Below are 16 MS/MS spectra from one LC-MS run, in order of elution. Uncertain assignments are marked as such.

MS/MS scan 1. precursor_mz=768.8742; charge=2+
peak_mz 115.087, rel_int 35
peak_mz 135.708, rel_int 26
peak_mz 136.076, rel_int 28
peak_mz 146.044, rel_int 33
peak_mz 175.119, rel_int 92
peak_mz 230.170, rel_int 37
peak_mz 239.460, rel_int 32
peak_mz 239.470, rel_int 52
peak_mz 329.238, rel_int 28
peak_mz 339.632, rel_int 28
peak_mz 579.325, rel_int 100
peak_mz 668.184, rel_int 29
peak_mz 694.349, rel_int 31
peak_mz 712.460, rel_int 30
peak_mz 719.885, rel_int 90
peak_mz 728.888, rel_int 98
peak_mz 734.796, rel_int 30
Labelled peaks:
175.12 → y1 +R
579.33 → y5
694.35 → y6 +D
329.24 → b1 +(tmt)-V
719.89 → parent-H3PO4++
136.08 → imm. Y
230.17 → tag ion
Proposed peptide: (tmt)-VY(ph)RDDTFVGR
Reliability: good
Error: +0.1 ppm
Residues the ladder does not order: Y2-D4, T6-G9

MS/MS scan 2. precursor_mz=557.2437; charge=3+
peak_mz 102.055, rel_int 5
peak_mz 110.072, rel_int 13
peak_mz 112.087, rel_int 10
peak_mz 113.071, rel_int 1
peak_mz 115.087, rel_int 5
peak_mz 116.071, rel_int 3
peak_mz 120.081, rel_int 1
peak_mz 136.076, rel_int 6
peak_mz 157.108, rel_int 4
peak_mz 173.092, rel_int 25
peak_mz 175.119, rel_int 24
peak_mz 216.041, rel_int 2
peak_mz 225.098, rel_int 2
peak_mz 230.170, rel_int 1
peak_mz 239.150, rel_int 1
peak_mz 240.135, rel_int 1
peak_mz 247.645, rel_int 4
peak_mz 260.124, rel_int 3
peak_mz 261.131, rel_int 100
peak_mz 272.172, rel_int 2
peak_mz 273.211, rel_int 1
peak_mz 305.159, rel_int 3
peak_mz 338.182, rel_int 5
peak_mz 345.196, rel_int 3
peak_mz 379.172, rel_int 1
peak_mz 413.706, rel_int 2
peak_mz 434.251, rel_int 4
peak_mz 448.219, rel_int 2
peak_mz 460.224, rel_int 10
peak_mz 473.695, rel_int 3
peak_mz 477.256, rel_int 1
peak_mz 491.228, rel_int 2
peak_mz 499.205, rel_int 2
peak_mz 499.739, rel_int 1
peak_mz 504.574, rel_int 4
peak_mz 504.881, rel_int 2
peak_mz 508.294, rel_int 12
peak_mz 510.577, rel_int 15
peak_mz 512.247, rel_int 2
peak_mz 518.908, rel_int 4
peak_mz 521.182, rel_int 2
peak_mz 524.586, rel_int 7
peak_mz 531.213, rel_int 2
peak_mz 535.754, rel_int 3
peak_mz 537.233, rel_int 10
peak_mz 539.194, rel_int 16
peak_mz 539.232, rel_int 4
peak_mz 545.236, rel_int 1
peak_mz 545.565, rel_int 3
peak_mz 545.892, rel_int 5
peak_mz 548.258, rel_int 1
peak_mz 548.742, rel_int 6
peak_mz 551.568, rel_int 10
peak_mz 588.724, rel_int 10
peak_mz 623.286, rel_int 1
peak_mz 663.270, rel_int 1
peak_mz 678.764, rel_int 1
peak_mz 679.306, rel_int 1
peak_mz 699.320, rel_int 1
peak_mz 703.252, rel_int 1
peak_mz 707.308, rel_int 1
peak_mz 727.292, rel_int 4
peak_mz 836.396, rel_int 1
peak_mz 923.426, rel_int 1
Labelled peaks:
175.12 → y1 +R
247.65 → y3++ +YR
305.16 → y4++ +D
663.27 → y9++
345.20 → b1 +(tmt)-D
460.22 → b2 +D
703.25 → b3 +Y(ph)
473.70 → b5++ +SR
531.21 → b6++ +D
588.72 → b7++ +D
157.11 → y1-H2O
477.26 → y3-NH3
707.31 → y5-NH3
524.59 → parent-H3PO4+++
551.57 → parent-NH3+++
112.09 → imm. R-NH3
136.08 → imm. Y
216.04 → imm. Y(ph)
230.17 → tag ion
Proposed peptide: (tmt)-DDY(ph)SRDDYRR
Reliability: good
Next best: (tmt)-DDYS(ph)RDDYRR [speculative]
Error: -0.2 ppm
Residues the ladder does not order: S4-R5, Y8-R9

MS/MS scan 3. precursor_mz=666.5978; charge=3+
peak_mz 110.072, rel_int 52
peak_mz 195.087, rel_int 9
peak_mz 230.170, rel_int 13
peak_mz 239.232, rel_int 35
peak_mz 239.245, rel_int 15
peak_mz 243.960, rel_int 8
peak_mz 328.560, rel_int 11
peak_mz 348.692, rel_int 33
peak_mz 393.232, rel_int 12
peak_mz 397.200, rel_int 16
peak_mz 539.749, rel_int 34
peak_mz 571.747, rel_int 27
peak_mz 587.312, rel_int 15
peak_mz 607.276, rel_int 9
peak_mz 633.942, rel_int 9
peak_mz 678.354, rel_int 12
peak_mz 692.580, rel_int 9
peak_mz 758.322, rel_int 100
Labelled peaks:
758.32 → y6
393.23 → b1 +(tmt)-Y
587.31 → b3 +HG
397.20 → b5-H3PO4++
571.75 → b8-H3PO4++
633.94 → parent-H3PO4+++
195.09 → int. HG
110.07 → imm. H
230.17 → tag ion
Proposed peptide: (tmt)-YHGHS(ph)M(ox)SDPGVSY(ph)R
Reliability: fair
Next best: (tmt)-YHGHSM(ox)S(ph)DPGVSY(ph)R [speculative]

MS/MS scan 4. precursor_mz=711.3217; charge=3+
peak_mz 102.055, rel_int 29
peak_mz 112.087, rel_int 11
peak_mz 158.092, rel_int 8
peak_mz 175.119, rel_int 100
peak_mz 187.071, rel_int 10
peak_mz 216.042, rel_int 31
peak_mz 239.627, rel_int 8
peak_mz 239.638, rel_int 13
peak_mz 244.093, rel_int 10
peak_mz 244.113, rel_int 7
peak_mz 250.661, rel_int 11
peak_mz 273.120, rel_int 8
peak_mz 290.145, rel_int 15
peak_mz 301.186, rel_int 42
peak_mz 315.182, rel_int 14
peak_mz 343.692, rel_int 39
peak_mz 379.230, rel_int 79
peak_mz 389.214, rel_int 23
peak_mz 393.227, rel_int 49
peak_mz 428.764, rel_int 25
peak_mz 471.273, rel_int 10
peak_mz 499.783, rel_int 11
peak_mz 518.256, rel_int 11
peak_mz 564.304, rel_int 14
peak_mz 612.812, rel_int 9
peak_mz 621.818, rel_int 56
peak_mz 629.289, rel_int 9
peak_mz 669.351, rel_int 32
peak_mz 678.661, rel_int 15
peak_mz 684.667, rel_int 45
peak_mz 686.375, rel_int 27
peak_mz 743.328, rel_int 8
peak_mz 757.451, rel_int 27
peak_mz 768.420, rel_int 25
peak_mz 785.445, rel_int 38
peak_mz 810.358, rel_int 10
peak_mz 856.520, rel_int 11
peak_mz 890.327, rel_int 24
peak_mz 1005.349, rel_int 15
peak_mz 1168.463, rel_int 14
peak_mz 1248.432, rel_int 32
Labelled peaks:
175.12 → y1 +R
290.15 → y2 +D
389.21 → y3 +V
518.26 → y4 +E
890.33 → y6 +Y(ph)E
1005.35 → y7 +D
1248.43 → y10 +GGE
250.66 → b2++ +(tmt)-RN
315.18 → b3++ +E
686.38 → b4 +G
343.69 → b4++
785.45 → b5 +V
393.23 → b5++
471.27 → b7++ +VG
499.78 → b8++ +G
564.30 → b9++ +E
621.82 → b10++ +D
743.33 → b11++ +Y(ph)
158.09 → y1-NH3
273.12 → y2-NH3
629.29 → y5-H2O
669.35 → b4-NH3
768.42 → b5-NH3
612.81 → b10-H2O++
757.45 → a5
678.66 → parent-H3PO4+++
187.07 → int. EG
244.09 → int. NE
102.06 → imm. E
112.09 → imm. R-NH3
216.04 → imm. Y(ph)
Proposed peptide: (tmt)-RNEGVVGGEDY(ph)EEVDR
Reliability: firm
Error: +0.5 ppm
Residues the ladder does not order: R1-N2

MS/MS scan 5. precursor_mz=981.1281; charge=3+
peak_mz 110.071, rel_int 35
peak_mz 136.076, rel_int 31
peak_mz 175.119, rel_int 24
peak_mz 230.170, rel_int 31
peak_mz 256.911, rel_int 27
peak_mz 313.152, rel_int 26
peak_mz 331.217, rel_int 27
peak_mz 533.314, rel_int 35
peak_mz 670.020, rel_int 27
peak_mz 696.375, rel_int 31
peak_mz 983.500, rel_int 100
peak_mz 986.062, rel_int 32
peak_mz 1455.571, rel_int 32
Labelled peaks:
175.12 → y1 +R
331.22 → b1 +(tmt)-T
533.31 → b3 +TT
696.38 → b4 +Y
313.15 → int. PSQ
136.08 → imm. Y
230.17 → tag ion
Proposed peptide: (tmt)-TTTYTQGVPPSQGDLEY(ph)QMSTTAR
Reliability: speculative
Next best: (tmt)-TTTYT(ph)QGVPPSQGDLEYQMSTTAR [speculative]

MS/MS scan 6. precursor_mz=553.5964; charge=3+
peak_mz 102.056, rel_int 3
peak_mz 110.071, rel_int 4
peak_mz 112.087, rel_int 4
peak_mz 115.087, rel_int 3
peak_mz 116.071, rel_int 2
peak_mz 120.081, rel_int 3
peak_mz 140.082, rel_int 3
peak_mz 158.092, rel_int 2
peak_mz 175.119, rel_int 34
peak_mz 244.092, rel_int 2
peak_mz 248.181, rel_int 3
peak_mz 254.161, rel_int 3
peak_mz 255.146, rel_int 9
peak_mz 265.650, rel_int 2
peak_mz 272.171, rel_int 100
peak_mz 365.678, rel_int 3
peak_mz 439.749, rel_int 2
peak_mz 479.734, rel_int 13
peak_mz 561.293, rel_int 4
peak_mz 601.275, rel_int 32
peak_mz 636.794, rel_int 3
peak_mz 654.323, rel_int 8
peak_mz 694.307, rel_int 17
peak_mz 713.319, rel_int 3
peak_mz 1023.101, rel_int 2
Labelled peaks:
175.12 → y1 +R
272.17 → y2 +P
365.68 → b3++ +(tmt)-TY(ph)R
479.73 → b5++ +LD
601.28 → b8++ +AGD
636.79 → b9++ +A
694.31 → b10++ +D
158.09 → y1-NH3
254.16 → y2-H2O
255.15 → y2-NH3
713.32 → b3-NH3
244.09 → int. DAG
112.09 → imm. R-NH3
Proposed peptide: (tmt)-TY(ph)RLDAGDADPR
Reliability: firm
Error: +0.6 ppm
Residues the ladder does not order: T1-R3, L4-D5, A6-D8

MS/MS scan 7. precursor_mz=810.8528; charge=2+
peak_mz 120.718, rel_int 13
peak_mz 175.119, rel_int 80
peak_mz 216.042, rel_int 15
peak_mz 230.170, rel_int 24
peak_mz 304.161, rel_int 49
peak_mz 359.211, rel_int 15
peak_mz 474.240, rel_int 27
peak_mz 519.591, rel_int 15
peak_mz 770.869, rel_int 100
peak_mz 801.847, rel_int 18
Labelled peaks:
175.12 → y1 +R
304.16 → y2 +E
359.21 → b1 +(tmt)-E
474.24 → b2 +D
801.85 → parent-H2O++
216.04 → imm. Y(ph)
230.17 → tag ion
Proposed peptide: (tmt)-EDQTEY(ph)LEER
Reliability: fair
Next best: (tmt)-EDQT(ph)EYLEER [speculative]

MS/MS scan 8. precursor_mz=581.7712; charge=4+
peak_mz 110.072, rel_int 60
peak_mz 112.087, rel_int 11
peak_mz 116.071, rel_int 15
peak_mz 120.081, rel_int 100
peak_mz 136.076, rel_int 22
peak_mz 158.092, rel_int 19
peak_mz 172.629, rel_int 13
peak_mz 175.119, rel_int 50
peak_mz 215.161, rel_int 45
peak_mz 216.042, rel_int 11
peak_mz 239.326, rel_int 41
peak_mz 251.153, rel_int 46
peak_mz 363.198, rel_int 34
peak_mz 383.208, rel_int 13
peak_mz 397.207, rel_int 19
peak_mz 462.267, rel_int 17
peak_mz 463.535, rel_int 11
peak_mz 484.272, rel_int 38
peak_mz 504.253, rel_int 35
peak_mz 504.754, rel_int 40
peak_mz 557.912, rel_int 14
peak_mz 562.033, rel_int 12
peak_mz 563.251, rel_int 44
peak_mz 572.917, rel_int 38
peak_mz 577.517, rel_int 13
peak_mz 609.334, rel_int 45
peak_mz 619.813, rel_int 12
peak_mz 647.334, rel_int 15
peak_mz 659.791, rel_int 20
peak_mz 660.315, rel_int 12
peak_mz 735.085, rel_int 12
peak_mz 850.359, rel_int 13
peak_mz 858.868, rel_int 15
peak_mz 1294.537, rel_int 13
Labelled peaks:
175.12 → y1 +R
363.20 → y3 +TS
462.27 → y4 +V
609.33 → y5 +F
251.15 → b2++ +(tmt)-RD
397.21 → b4++ +YE
504.25 → b6++ +VD
158.09 → y1-NH3
484.27 → b2-NH3
647.33 → b3-NH3
577.52 → parent-NH3++++
110.07 → imm. H
112.09 → imm. R-NH3
120.08 → imm. F
136.08 → imm. Y
216.04 → imm. Y(ph)
504.75 → b6++ isotope
Proposed peptide: (tmt)-RDYEVDGRDY(ph)HFVTSR
Reliability: good
Error: -1.2 ppm
Residues the ladder does not order: R1-D2, Y3-E4, V5-D6, G7-H11, T14-S15

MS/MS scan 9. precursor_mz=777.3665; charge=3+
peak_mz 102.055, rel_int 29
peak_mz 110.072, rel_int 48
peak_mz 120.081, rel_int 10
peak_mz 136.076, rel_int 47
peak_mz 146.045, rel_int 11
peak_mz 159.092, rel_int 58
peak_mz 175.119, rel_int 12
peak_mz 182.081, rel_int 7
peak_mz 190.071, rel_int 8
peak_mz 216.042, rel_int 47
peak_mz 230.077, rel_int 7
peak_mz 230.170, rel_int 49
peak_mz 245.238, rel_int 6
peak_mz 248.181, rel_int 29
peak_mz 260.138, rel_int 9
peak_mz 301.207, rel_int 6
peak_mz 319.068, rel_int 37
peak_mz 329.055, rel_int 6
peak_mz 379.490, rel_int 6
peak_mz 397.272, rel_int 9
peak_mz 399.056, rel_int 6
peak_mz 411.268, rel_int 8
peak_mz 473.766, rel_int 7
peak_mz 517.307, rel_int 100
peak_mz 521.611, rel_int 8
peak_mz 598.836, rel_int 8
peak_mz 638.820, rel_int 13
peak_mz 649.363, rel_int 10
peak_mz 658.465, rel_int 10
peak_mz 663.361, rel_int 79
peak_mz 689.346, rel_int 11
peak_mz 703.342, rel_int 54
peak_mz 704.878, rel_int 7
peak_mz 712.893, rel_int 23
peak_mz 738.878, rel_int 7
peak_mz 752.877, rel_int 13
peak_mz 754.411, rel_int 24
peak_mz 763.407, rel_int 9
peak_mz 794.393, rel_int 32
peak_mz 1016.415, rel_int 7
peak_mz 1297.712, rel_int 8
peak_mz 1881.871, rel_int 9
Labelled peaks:
319.07 → y2 +GY(ph)
301.21 → b1 +(tmt)-A
658.47 → b2 +K(tmt)
411.27 → b3++ +Y
517.31 → b5++ +PD
598.84 → b6++ +Y
663.36 → b7++ +E
712.89 → b8++ +V
754.41 → b9-H2O++
230.08 → int. ND
102.06 → imm. E
136.08 → imm. Y
159.09 → imm. W
216.04 → imm. Y(ph)
230.17 → tag ion
Proposed peptide: (tmt)-AK(tmt)YPDYEVTWANDGY(ph)
Reliability: fair
Next best: (tmt)-AK(tmt)YPDY(ph)EVTWANDGY [speculative]; (tmt)-AK(tmt)YPDYEVT(ph)WANDGY [speculative]

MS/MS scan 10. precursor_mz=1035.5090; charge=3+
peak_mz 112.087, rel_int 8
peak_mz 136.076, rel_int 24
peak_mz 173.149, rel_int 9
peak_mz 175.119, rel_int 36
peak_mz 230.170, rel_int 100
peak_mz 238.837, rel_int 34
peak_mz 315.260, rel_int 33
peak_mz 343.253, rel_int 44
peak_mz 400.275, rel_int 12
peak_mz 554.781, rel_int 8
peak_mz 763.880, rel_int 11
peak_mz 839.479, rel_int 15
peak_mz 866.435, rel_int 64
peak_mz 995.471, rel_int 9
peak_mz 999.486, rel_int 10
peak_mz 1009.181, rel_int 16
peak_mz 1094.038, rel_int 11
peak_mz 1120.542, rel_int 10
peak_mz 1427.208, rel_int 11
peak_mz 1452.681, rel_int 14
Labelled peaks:
175.12 → y1 +R
866.44 → y8
995.47 → y9 +E
554.78 → y10++ +L
1452.68 → y13 +SEQ
343.25 → b1 +(tmt)-L
400.28 → b2 +G
839.48 → b7
315.26 → a1
112.09 → imm. R-NH3
136.08 → imm. Y
230.17 → tag ion
Proposed peptide: (tmt)-LGPGGLDDRY(ph)SLVSEQLEPAATSTYR
Reliability: tentative
Next best: (tmt)-LGPGGLDDRYS(ph)LVSEQLEPAATSTYR [speculative]

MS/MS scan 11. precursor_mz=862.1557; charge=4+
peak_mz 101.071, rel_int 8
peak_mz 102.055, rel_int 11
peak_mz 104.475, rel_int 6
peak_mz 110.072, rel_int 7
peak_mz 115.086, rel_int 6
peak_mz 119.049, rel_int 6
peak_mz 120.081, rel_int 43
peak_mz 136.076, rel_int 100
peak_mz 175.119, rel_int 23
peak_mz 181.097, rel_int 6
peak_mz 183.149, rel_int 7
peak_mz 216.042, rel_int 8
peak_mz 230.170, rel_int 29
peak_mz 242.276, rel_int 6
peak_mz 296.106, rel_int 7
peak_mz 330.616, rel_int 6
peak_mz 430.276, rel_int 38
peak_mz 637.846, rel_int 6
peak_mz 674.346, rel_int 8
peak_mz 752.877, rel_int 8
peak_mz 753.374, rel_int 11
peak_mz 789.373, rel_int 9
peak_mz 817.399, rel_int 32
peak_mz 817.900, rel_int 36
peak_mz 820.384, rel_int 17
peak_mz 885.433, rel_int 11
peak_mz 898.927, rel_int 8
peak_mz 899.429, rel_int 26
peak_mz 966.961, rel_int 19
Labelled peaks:
175.12 → y1 +R
430.28 → y4 +GVV
674.35 → y6 +ED
789.37 → y7 +D
820.38 → b4
637.85 → b6++ +PK(tmt)
752.88 → b8++ +DD
817.40 → b9++ +E
898.93 → b10++ +Y
899.43 → b5-H2O
101.07 → imm. Q
102.06 → imm. E
120.08 → imm. F
136.08 → imm. Y
216.04 → imm. Y(ph)
230.17 → tag ion
753.37 → b8++ isotope
817.90 → b9++ isotope
Proposed peptide: (tmt)-AY(ph)YLPK(tmt)DDEYYQFC(cam)YVDEDGVVR
Reliability: tentative
Next best: (tmt)-AYY(ph)LPK(tmt)DDEYYQFC(cam)YVDEDGVVR [speculative]

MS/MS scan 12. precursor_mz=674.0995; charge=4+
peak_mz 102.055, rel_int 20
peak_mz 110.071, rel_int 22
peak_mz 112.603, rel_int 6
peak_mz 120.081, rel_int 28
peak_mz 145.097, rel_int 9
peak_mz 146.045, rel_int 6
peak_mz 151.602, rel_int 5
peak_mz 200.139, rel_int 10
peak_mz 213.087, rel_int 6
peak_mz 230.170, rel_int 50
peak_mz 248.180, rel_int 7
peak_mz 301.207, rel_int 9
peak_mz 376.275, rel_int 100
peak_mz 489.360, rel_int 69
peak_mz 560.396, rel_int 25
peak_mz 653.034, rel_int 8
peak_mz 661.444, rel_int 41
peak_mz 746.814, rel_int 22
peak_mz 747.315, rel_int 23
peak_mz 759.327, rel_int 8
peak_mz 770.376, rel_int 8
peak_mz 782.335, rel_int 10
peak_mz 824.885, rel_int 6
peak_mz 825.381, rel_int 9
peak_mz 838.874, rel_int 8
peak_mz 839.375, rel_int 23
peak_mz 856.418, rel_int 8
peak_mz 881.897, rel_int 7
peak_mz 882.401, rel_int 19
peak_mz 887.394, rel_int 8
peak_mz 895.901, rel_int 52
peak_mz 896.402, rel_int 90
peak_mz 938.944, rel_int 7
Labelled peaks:
376.28 → y1 +K(tmt)
489.36 → y2 +I
560.40 → y3 +A
661.44 → y4 +T
301.21 → b1 +(tmt)-A
759.33 → b4 +Y(ph)TN
746.81 → b10++
782.34 → b11++ +A
838.87 → b12++ +L
895.90 → b13++ +N
887.39 → b13-NH3++
102.06 → imm. E
120.08 → imm. F
230.17 → tag ion
747.32 → b10++ isotope
896.40 → b13++ isotope
Proposed peptide: (tmt)-AY(ph)TNFDAERDALNIETAIK(tmt)
Reliability: firm
Error: +6.4 ppm
Residues the ladder does not order: Y2-N4, F5-D10, I14-E15

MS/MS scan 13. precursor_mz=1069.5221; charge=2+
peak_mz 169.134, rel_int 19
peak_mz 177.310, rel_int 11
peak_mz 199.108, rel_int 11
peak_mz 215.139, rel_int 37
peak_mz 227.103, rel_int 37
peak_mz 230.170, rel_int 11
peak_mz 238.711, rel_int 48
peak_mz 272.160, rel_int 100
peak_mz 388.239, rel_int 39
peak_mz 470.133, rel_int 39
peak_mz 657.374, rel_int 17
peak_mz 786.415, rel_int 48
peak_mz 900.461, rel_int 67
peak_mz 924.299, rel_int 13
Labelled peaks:
388.24 → b2 +(tmt)-SA
657.37 → b5 +PTA
230.17 → tag ion
Proposed peptide: (tmt)-SAPTAPT(ph)PPPPPPPAT(ph)PR
Reliability: tentative

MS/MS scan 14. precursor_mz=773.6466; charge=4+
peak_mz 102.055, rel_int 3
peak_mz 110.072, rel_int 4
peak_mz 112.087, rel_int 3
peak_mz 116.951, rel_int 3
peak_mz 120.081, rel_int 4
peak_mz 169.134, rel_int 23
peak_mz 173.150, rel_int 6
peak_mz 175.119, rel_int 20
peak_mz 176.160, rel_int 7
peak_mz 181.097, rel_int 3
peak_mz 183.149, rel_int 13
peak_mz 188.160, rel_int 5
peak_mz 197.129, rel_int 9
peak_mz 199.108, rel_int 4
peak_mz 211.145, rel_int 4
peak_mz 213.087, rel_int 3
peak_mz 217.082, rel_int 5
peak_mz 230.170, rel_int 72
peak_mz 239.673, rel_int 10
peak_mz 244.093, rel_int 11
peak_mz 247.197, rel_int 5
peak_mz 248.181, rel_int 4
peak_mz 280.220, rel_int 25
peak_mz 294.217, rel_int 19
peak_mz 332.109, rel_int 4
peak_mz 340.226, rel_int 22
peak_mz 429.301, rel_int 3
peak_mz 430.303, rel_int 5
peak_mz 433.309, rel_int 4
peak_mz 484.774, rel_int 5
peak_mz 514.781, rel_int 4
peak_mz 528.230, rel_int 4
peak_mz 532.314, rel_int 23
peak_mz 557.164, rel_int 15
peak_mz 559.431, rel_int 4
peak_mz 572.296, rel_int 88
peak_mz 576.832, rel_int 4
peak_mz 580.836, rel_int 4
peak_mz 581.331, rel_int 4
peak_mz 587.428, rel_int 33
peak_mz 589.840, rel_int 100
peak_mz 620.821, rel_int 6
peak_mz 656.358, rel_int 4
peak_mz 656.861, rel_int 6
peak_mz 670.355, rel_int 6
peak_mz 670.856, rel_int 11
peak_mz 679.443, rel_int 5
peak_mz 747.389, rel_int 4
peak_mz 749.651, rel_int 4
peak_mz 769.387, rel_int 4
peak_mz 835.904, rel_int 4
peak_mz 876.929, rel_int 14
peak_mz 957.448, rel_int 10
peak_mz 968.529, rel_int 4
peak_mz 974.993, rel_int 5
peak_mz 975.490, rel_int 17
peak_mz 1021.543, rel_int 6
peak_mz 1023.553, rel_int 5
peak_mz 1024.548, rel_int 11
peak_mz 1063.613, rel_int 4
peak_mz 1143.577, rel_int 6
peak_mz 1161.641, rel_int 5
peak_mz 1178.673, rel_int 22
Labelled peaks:
175.12 → y1 +R
679.44 → y3 +FK(tmt)
340.23 → y3++
968.53 → y6 +SSD
484.77 → y6++
1178.67 → y8 +PL
589.84 → y8++
876.93 → y13++
974.99 → y15++ +PV
587.43 → b1 +(tmt)-K(tmt)
294.22 → b1++
514.78 → b4++ +PTY(ph)
1143.58 → b5 +D
572.30 → b5++
620.82 → b6++ +P
670.36 → b7++ +V
835.90 → b10++ +SED
957.45 → b12++ +QD
1063.61 → y7-H2O
1161.64 → y8-NH3
580.84 → y8-H2O++
581.33 → y8-NH3++
559.43 → a1
769.39 → parent-NH3++++
169.13 → int. PV-CO
181.10 → int. PT-H2O
183.15 → int. PL-CO
197.13 → int. PV
199.11 → int. PT
211.15 → int. PL
213.09 → int. DP
217.08 → int. SE
244.09 → int. DQ
332.11 → int. SED
528.23 → int. PVSED
557.16 → int. PTY(ph)D
102.06 → imm. E
112.09 → imm. R-NH3
120.08 → imm. F
230.17 → tag ion
Proposed peptide: (tmt)-K(tmt)PTY(ph)DPVSEDQDPLSSDFK(tmt)R
Reliability: firm
Error: +1.7 ppm
Residues the ladder does not order: P2-Y4, S8-D10, Q11-D12, P13-L14, S15-D17, F18-K19

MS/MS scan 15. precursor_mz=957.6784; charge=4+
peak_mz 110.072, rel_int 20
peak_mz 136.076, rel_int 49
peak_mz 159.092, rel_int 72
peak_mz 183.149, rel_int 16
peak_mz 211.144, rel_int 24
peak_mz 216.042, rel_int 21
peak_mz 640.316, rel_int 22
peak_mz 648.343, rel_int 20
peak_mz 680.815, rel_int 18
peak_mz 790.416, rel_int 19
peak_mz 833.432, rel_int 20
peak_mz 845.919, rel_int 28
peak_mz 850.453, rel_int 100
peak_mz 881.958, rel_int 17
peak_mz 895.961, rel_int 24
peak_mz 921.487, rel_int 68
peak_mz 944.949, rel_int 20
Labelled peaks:
640.32 → y5
850.45 → y7 +PL
921.49 → y8 +A
680.82 → b8++
833.43 → y7-NH3
845.92 → b12-H3PO4++
183.15 → int. PL-CO
211.14 → int. PL
110.07 → imm. H
136.08 → imm. Y
159.09 → imm. W
216.04 → imm. Y(ph)
Proposed peptide: (tmt)-RLRS(ph)YEDMIGEEVPSDQY(ph)YWAPLAQHER
Reliability: speculative
Next best: (tmt)-RLRS(ph)YEDMIGEEVPSDQYY(ph)WAPLAQHER [speculative]; (tmt)-RLRSY(ph)EDMIGEEVPS(ph)DQYYWAPLAQHER [speculative]; (tmt)-RLRS(ph)YEDMIGEEVPS(ph)DQYYWAPLAQHER [speculative]

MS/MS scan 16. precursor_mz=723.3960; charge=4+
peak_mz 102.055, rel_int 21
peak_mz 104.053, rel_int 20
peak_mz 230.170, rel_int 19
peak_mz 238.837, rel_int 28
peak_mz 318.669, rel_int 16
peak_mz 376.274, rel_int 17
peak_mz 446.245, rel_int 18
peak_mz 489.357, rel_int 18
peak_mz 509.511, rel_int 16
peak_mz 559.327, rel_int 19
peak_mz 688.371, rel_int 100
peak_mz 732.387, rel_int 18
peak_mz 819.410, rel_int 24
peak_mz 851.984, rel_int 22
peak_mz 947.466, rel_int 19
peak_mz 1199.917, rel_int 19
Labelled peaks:
376.27 → y1 +K(tmt)
489.36 → y2 +L
732.39 → y3 +Y(ph)
446.25 → b2 +(tmt)-TD
559.33 → b3 +L
688.37 → b4 +E
819.41 → b5 +M
947.47 → b6 +Q
102.06 → imm. E
104.05 → imm. M
230.17 → tag ion
Proposed peptide: (tmt)-TDLEMQIEGLK(tmt)EELAY(ph)LK(tmt)
Reliability: good
Error: +4.5 ppm
Residues the ladder does not order: T1-D2, I7-A15

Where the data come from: Species of origin: Homo sapiens. Protease: trypsin. MS/MS on Q Exactive, fragmentation by HCD.